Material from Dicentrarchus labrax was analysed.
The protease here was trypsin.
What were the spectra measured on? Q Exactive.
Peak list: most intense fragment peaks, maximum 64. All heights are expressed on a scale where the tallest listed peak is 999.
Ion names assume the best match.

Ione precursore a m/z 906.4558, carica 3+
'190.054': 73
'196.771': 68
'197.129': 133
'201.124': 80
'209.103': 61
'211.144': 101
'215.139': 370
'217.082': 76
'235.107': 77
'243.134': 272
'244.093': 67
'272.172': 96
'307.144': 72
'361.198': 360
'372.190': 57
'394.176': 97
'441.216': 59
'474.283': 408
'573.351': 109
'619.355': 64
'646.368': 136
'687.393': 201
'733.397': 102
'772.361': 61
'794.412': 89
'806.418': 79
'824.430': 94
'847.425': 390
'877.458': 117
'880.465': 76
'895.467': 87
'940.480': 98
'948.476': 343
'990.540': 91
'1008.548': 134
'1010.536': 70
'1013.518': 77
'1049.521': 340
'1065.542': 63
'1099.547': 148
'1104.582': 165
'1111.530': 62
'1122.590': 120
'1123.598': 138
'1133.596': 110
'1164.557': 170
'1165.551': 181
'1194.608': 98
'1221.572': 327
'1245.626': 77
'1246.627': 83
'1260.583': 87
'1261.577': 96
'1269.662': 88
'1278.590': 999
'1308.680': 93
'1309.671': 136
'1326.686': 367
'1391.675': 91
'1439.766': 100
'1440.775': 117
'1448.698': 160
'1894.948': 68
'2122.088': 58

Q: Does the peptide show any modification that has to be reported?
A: Yes; carbamidomethylation on C19.

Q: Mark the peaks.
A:
361.198  y2
474.283  y3
573.351  y4
687.393  y5
847.425  y6
948.476  y7
1049.521  y8
1164.557  y9
1221.572  y10
1278.590  y11
1391.675  y12
1448.698  y13
243.134  b2
824.430  b7
895.467  b8
1008.548  b9
1122.590  b10
1269.662  b11
1326.686  b12
1439.766  b13
1260.583  y11-H2O
372.190  b3-H2O
806.418  b7-H2O
877.458  b8-H2O
990.540  b9-H2O
1104.582  b10-H2O
1308.680  b12-H2O
1309.671  b12-NH3
215.139  a2
209.103  internal HA
211.144  internal PL
217.082  internal DT
235.107  internal FS
646.368  internal PLHALN
1123.598  b10 isotope
1165.551  y9 isotope
1261.577  y11-H2O isotope
1440.775  b13 isotope

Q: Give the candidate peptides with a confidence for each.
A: ELFSPLHALNFGIGGDTTC[Carbamidomethyl]NVLWR - 99%

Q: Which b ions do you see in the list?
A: b2, b7, b8, b9, b10, b11, b12 and b13.

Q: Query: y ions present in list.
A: y2, y3, y4, y5, y6, y7, y8, y9, y10, y11, y12 and y13.